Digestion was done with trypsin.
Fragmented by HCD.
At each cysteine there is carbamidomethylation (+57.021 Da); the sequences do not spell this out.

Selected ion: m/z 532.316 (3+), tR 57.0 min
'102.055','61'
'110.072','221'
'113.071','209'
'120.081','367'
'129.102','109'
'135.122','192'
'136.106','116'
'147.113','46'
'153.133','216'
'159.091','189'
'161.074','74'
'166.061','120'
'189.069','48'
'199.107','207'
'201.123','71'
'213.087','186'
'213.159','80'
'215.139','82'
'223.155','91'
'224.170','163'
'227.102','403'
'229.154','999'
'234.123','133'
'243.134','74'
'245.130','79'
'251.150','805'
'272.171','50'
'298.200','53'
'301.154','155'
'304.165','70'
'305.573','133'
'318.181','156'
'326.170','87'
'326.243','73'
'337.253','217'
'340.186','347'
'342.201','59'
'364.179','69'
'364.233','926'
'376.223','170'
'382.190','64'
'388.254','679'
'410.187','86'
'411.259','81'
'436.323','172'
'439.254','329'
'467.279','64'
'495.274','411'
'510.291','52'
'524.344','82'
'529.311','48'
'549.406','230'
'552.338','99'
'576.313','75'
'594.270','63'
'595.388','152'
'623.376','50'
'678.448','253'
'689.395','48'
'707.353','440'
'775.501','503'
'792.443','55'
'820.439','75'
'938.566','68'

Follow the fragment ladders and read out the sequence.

The precursor's neutral mass is 1593.926 Da, given m/z 532.316 and charge 3+.

For the y series, read from the C-terminus and start from water plus a proton (19.018):
y1 153.133: +134.115 = K(+6.02)
y2 224.170: +71.037 = A
y3 337.253: +113.083 = L/I
y4 436.323: +99.070 = V
y5 549.406: +113.083 = L/I
y6 678.448: +129.042 = E
y7 775.501: +97.053 = P
Mass difference, last y ion to MH+: 819.43 = a gap of unknown composition

The b-ion series, read from the N-terminus, with a start of 1.007 (one proton):
b2 251.150: +250.143 = possibly H + L/I
b3 364.233: +113.083 = L/I
b4 495.274: +131.041 = M
b6 707.353: +212.079 = possibly D + P
b7 820.439: +113.086 = L/I

Combined: <gap 250.143>LM<gap 212.079>LPELVLAK[Label:13C(6)]. These steps give only the mass of each gap. Each L may be isoleucine.

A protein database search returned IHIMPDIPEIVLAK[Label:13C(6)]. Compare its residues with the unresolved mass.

IH accounts for the 250.143 gap (calc. 250.143).
PD accounts for the 212.079 gap (calc. 212.080).
The whole peptide comes to 1593.926 Da, against 1593.926 measured.

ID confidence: firm, 99%
Annotation: 102.055 immonium E; 110.072 immonium H; 135.122 y(1)-H2O; 136.106 y(1)-NH3; 153.133 y(1); 199.107 int. PE-CO; 213.087 int. PD; 213.159 int. IV; 215.139 int. EI-CO; 223.155 a(2); 224.170 y(2); 227.102 int. PE; 243.134 int. EI; 245.130 int. IM; 251.150 b(2); 326.170 int. PDI; 326.243 int. IVL; 337.253 y(3); 340.186 int. IPE; 342.201 int. EIV; 364.233 b(3); 382.190 int. HIM; 388.254 y(7) 2+; 436.323 y(4); 439.254 int. PEIV; 467.279 a(4); 495.274 b(4); 549.406 y(5); 552.338 int. PEIVL; 623.376 int. PEIVLA; 678.448 y(6); 707.353 b(6); 775.501 y(7); 792.443 a(7); 820.439 b(7)